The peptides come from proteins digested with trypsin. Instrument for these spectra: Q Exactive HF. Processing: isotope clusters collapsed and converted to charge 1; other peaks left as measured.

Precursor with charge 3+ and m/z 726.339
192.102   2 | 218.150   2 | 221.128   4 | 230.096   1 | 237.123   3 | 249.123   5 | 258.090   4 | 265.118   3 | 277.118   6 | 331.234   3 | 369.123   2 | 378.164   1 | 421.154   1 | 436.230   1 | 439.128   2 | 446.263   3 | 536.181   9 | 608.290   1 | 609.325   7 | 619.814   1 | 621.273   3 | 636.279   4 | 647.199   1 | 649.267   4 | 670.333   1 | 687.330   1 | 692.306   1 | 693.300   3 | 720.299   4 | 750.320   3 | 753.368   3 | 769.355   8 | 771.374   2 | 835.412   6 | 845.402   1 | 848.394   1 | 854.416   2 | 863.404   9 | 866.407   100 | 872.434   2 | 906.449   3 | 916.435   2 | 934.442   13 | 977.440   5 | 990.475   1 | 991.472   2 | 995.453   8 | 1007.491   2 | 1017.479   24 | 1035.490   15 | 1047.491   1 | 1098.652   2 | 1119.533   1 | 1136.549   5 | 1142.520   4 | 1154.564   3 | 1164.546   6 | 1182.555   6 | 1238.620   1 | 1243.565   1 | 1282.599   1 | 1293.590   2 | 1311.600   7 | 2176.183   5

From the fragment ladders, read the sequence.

Precursor record: m/z 726.339 | charge 3+ | neutral mass 2175.995 Da.

For the y series, read from the C-terminus and start from water plus a proton (19.018):
y2 218.150: +199.132 = a mass that would fit A + K
y3 331.234: +113.084 = L/I
y4 446.263: +115.029 = D
y5 609.325: +163.062 = Y
y6 769.355: +160.030 = C(+57.02)
y7 866.407: +97.052 = P
y8 995.453: +129.046 = E
y9 1142.520: +147.067 = F
y10 1243.565: +101.045 = T
The gap from the last y ion to the whole peptide (MH+) is 933.44, which corresponds to unidentified residues

b series, N-terminal residue first, counted from a proton (1.007):
b2 265.118: +264.111 = a mass that would fit T + Y
b? 636.279: +371.161 = unidentified residues
b? 693.300: +57.021 = G
b? 750.320: +57.020 = G
b? 863.404: +113.084 = L/I
b? 934.442: +71.038 = A
b? 1035.490: +101.048 = T
b? 1182.555: +147.065 = F
b? 1311.600: +129.045 = E

Result: [gap 264.111][gap 371.161]GGLATFEPC(+57.02)YDL[gap 199.132], incomplete where a mass is shown. Mass does not tell L from I, so L stands for either.

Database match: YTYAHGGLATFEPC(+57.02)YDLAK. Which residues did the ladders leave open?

264.111: YT, 264.111 by calculation
371.161: YAH, 371.159 by calculation
199.132: AK, 199.132 by calculation
Total: 2175.994 Da calculated, 2175.995 Da from the precursor.

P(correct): 0.99
Peaks accounted for:
218.150 y2
221.128 TF-28 internal
230.096 PC(+57.02)-28 internal
237.123 a2
249.123 TF internal
258.090 PC(+57.02) internal
265.118 b2
277.118 FE internal
331.234 y3
378.164 TFE internal
421.154 PC(+57.02)Y internal
439.128 C(+57.02)YD internal
446.263 y4
536.181 PC(+57.02)YD internal
609.325 y5
636.279 b5
649.267 PC(+57.02)YDL internal
693.300 b6
720.299 PC(+57.02)YDLA internal
750.320 b7
769.355 y6
771.374 y14^2
835.412 a8
845.402 b8-18
848.394 y7-18
863.404 b8
866.407 y7
906.449 a9
916.435 b9-18
934.442 b9
977.440 y8-18
995.453 y8
1007.491 a10
1017.479 b10-18
1035.490 b10
1142.520 y9
1154.564 a11
1164.546 b11-18
1182.555 b11
1243.565 y10
1293.590 b12-18
1311.600 b12